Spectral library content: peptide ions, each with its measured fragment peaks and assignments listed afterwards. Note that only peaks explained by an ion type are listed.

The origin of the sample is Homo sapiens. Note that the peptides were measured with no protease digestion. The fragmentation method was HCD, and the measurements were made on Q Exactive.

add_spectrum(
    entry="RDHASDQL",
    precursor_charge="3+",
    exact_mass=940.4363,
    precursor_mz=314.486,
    mass_to_charge=[84.045, 86.097, 101.071, 110.072, 132.102, 205.100, 240.619, 272.135, 284.136, 332.643, 341.649, 396.673, 405.677, 409.193, 480.230, 682.292],
    intensity=[30.20, 100.00, 9.64, 22.38, 17.18, 5.92, 9.28, 5.33, 10.39, 8.58, 26.10, 24.94, 6.05, 13.07, 6.05, 8.59],
    assignment=["immonium Q-NH3", "immonium L/I", "immonium Q", "immonium H", "y1", "b3^2", "b4^2", "b2", "b5^2", "b6-H2O^2", "b6^2", "b7-H2O^2", "b7^2", "b3", "b4", "b6"]
)
How sure: 0.99

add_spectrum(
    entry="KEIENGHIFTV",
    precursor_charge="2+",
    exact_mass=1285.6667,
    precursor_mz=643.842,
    mass_to_charge=[102.055, 110.072, 120.081, 201.123, 219.134, 240.134, 258.145, 366.202, 371.228, 404.701, 461.241, 534.778, 576.296, 585.301, 634.832, 808.393, 916.446, 921.480, 1029.543, 1068.553],
    intensity=[15.36, 19.00, 74.37, 12.50, 60.55, 46.69, 17.77, 15.37, 16.62, 100.00, 63.78, 48.95, 54.56, 21.19, 39.18, 74.41, 12.20, 51.13, 19.26, 23.43],
    assignment=["immonium E", "immonium H", "immonium F", "y2-H2O", "y2", "b2-H2O", "b2", "y3", "b3", "b7^2", "b8^2", "b9^2", "b10-H2O^2", "b10^2", "precursor-H2O^2", "b7", "y8", "b8", "y9", "b9"]
)
How sure: 0.99

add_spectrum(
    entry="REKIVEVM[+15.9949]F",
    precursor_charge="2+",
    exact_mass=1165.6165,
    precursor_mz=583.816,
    mass_to_charge=[86.097, 102.055, 120.081, 166.086, 249.124, 286.150, 295.111, 313.121, 348.192, 358.143, 376.152, 378.223, 412.190, 427.758, 499.335, 501.277, 527.332, 551.817, 574.810, 598.402, 626.399, 727.443, 737.425, 755.440, 826.514, 854.508, 1001.546],
    intensity=[9.44, 5.08, 13.72, 21.33, 27.98, 2.10, 5.51, 62.29, 4.84, 8.82, 2.56, 5.22, 11.90, 23.11, 5.23, 28.80, 14.18, 100.00, 5.69, 8.13, 28.28, 4.41, 5.90, 58.97, 23.64, 65.75, 5.26],
    assignment=["immonium L/I", "immonium E", "immonium F", "y1", "y2-CH4SO", "b2", "y2-H2O", "y2", "y3-CH4SO", "int(EVM[+15.9949]-H2O)", "int(EVM[+15.9949])", "b6^2", "y3", "b7^2", "a4", "b8^2", "b4", "precursor-CH4SO^2", "precursor-H2O^2", "a5", "b5", "a6", "b6-H2O", "b6", "a7", "b7", "b8"]
)
How sure: 0.99

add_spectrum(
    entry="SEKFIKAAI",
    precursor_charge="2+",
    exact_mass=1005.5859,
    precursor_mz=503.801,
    mass_to_charge=[84.045, 84.081, 86.097, 102.055, 120.081, 132.102, 189.087, 203.139, 217.082, 387.249, 393.728, 395.763, 402.272, 402.734, 460.292, 492.245, 515.355, 605.330, 662.423, 790.518, 804.464],
    intensity=[12.31, 25.81, 100.00, 8.18, 9.89, 48.54, 26.42, 13.71, 18.54, 7.16, 8.51, 18.44, 12.23, 6.19, 9.69, 9.09, 8.88, 7.63, 16.59, 10.57, 6.45],
    assignment=["immonium E-H2O", "immonium K-NH3", "immonium L/I", "immonium E", "immonium F", "y1", "a2", "y2", "b2", "y7-NH3^2", "b7-H2O^2", "y7^2", "y4", "b7^2", "int(FIKA)", "b4", "y5", "b5", "y6", "y7", "b7"]
)
How sure: 0.99